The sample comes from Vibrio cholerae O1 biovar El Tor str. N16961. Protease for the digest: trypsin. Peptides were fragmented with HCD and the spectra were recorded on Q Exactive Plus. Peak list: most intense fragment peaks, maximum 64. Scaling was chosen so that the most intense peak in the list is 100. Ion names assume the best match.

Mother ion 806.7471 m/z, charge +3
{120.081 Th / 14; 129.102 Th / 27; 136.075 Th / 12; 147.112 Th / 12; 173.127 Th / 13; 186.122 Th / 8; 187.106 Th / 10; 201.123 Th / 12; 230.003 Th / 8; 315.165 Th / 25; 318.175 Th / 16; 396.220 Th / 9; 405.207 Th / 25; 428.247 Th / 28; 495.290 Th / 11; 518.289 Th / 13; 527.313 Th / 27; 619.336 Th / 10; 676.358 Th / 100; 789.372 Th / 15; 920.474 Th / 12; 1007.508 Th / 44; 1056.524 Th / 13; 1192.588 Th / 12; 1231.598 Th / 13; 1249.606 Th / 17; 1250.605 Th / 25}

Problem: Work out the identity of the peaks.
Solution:
- 147.112: y1
- 318.175: y4
- 405.207: y5
- 518.289: y6
- 619.336: y7
- 676.358: y8
- 920.474: y10
- 1007.508: y11
- 1192.588: y14
- 1249.606: y15
- 201.123: b2
- 428.247: b5
- 527.313: b6
- 1056.524: b12
- 129.102: y1-H2O
- 186.122: y2-H2O
- 187.106: y2-NH3
- 1231.598: y15-H2O
- 173.127: a2
- 315.165: internal SAGV
- 1250.605: y15 M+1

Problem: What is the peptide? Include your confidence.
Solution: ISAGVVVGNGSDIGGGASIMGTLSGGGK
ID confidence: 0.99
Lower-ranked matches: n/a

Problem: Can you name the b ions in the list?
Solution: b2, b5, b6 and b12.

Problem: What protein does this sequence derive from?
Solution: 2,3,4,5-tetrahydropyridine-2,6-dicarboxylate N-succinyltransferase (dapD, Q9KPN7), residues 223 to 250.